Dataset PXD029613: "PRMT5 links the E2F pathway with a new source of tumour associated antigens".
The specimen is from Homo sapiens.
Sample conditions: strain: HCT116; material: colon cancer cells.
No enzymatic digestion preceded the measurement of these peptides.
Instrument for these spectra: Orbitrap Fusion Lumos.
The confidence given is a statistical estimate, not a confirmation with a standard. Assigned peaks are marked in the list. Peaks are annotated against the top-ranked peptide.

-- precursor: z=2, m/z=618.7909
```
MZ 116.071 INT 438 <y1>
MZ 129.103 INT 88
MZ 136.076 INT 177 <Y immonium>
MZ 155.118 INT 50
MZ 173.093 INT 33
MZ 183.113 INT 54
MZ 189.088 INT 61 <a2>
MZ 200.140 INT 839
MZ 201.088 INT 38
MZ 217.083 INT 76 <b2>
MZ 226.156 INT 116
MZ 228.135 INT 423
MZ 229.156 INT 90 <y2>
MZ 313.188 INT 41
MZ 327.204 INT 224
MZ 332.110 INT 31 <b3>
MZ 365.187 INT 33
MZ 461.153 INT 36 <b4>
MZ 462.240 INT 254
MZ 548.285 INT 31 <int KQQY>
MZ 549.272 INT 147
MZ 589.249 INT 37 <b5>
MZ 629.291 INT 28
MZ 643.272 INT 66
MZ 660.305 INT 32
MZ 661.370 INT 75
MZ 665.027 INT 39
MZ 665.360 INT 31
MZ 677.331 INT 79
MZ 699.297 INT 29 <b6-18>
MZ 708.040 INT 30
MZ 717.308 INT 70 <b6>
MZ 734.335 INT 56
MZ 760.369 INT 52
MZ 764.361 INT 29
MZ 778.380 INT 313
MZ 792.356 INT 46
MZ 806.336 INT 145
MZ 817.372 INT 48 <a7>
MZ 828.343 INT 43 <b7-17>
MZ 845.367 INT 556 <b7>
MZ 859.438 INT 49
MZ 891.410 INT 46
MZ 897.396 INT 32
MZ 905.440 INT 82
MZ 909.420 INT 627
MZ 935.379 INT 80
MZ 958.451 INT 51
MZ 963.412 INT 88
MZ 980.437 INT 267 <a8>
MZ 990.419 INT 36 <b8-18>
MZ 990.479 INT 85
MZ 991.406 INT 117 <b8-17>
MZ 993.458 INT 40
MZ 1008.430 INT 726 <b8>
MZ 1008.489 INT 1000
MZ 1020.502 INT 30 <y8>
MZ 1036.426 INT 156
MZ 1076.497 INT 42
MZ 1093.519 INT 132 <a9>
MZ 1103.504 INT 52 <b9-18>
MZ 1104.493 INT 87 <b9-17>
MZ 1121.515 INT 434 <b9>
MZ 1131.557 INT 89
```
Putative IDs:
- SEDEKQQYLP, probability 99%
Mass error: +0.2 ppm | Explained intensity: 38% | Backbone bonds with an ion: 8 of 9 | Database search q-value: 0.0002 | Source protein: Sister chromatid cohesion protein PDS5 homolog A (PDS5A, Q29RF7) | Observed mass: 1235.567 Da | Order not fixed by the main ion series: S1-E2